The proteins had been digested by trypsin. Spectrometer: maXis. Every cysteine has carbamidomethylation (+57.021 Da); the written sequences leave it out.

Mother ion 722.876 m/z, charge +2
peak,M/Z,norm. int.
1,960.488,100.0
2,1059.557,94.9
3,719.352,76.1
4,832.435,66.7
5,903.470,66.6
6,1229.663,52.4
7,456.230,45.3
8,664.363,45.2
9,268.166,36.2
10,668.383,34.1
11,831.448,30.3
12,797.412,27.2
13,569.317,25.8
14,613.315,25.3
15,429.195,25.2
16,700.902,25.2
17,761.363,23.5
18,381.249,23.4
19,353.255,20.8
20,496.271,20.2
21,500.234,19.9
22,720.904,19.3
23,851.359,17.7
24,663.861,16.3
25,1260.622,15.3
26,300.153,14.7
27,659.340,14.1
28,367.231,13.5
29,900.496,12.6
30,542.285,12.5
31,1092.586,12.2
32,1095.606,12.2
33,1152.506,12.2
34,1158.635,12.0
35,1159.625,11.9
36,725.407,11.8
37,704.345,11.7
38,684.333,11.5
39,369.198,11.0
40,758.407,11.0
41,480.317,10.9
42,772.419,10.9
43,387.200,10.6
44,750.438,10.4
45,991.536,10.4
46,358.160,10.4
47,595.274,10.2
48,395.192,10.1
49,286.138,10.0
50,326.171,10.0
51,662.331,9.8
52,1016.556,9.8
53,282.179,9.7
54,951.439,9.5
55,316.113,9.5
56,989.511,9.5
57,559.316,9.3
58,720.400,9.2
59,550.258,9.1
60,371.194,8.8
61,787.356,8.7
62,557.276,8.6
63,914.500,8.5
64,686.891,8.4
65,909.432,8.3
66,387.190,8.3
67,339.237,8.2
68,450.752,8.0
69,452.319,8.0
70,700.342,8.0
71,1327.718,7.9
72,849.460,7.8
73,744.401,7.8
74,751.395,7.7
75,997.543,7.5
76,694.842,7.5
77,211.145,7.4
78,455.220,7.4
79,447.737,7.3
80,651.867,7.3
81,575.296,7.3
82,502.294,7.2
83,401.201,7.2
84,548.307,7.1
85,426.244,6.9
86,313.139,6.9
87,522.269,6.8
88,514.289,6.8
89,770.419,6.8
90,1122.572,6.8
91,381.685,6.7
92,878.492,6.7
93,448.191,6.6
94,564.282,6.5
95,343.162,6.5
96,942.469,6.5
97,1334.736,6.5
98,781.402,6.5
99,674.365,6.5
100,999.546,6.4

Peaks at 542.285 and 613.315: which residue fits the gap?
gap=71.030; residue=alanine (A); residue mass=71.037

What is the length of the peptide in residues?
Number of residues: 13.

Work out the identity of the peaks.
300.153 b3; 316.113 ADE internal; 358.160 DEL internal; 401.201 a4; 429.195 b4; 502.294 y4; 514.289 a5; 542.285 b5; 613.315 b6; 662.331 y5; 719.352 y6; 832.435 y7; 903.470 y8; 999.546 y9-NH3; 1016.556 y9; 1260.622 y11

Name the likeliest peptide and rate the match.
IADELAIGCIVDR
Confidence in the match: 99%
Lower-ranked matches: nothing close